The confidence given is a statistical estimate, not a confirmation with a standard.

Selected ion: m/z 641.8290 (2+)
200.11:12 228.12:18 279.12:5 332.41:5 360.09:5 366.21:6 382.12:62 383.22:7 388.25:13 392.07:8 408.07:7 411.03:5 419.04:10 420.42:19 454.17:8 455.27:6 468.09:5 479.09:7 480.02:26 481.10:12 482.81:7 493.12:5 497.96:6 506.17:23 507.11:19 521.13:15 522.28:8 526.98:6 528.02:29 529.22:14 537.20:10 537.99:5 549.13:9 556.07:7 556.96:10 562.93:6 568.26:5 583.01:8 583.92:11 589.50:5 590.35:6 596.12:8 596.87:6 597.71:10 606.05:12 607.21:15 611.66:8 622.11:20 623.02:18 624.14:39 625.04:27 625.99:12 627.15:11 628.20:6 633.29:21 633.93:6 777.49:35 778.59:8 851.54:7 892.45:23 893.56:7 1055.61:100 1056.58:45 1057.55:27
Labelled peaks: -
Proposed peptide: unassigned

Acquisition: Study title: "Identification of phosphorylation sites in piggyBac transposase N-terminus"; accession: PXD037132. The sample material stems from Homo sapiens. Spectra were acquired on LTQ Orbitrap Velos. Expect fragment mass errors of up to 0.5 m/z.